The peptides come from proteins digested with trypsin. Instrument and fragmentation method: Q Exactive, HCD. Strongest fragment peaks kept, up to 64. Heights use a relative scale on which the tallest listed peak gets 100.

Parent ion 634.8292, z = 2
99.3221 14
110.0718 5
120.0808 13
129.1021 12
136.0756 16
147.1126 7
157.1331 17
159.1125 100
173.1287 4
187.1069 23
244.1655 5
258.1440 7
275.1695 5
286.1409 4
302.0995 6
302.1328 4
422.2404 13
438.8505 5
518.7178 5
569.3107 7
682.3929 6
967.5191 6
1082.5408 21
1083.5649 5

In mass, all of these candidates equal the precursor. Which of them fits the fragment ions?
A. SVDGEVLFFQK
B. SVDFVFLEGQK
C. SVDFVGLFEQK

Answer: A

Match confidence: 0.99
Fragment assignments: 159.11 = a_2, 187.11 = b_2, 1082.54 = y_9, 120.08 = immonium F, 422.24 = y_3, 129.10 = y_1-H2O, 147.11 = y_1, 258.14 = y_2-NH3, 569.31 = y_4, 302.10 = int DGE, 682.39 = y_5, 967.52 = y_8, 275.17 = y_2, 302.13 = b_3, 286.14 = int GEV